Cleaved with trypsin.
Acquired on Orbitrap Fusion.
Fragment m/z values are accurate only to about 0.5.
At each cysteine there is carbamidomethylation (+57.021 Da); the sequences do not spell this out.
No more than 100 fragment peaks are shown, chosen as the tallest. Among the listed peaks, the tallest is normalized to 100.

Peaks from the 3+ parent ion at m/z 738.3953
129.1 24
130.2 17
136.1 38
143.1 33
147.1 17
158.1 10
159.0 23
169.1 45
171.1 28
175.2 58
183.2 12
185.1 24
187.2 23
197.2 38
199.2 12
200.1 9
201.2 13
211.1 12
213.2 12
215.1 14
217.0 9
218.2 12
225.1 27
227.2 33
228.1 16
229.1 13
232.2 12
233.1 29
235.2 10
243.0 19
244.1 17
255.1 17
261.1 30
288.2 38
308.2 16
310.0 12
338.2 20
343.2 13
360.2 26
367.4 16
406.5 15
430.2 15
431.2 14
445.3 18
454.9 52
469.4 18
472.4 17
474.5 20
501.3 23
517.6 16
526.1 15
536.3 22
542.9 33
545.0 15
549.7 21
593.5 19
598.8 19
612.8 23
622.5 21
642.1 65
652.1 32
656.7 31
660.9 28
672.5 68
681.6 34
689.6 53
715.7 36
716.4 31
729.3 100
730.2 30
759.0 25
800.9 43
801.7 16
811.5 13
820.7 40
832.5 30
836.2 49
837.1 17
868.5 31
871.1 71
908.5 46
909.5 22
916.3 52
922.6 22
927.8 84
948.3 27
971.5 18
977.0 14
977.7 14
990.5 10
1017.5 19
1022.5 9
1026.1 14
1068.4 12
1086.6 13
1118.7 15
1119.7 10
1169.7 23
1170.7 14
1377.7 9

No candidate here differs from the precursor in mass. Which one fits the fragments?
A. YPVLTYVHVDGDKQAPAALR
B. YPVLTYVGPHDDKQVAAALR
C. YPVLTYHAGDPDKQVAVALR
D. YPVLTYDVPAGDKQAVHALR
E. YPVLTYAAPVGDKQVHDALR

Selected: B, YPVLTYVGPHDDKQVAAALR.

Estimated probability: 99%
Fragment matches:
immonium Y: 136.1
y1: 175.2
a2: 233.1
b2-18: 243.0
b2: 261.1
y2: 288.2
b3: 360.2
y4: 430.2
y5: 501.3
y18^3 or y12-18^2: 652.1
y12^2: 660.9
y13^2: 689.6
y15^2: 820.7
b7: 836.2
b7 iso1: 837.1
y16^2: 871.1
y17^2: 927.8
y9: 971.5
y18^2: 977.0
b9: 990.5
y10: 1086.6
y13: 1377.7